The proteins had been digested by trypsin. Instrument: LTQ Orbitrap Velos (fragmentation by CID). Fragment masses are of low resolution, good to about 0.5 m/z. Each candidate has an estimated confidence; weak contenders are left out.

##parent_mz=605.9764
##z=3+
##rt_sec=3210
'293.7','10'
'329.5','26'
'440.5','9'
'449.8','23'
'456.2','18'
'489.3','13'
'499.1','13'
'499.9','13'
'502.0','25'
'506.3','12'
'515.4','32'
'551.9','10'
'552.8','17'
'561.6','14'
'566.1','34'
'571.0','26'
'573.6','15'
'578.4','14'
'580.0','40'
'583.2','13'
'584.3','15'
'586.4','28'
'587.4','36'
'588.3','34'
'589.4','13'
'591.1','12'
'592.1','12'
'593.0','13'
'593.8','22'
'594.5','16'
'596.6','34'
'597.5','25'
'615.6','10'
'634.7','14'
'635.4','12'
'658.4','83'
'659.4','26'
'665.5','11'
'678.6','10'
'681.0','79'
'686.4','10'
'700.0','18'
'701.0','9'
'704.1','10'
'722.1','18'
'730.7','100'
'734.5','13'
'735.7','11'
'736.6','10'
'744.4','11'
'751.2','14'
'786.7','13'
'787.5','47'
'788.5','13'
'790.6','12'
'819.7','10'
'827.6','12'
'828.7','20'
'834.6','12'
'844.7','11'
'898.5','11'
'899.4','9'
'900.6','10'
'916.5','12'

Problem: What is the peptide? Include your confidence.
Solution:
1. EIMSSPVTAIEPDASIR (0.99)

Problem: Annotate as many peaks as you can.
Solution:
658.4 → y6
900.6 → y8 +IE
586.4 → y11++ +VTA
678.6 → y13++ +SP
722.1 → y14++ +S
744.4 → b7
916.5 → b9 +TA
515.4 → b10++ +I
580.0 → b11++ +E
787.5 → y7 or y15++
659.4 → y6 isotope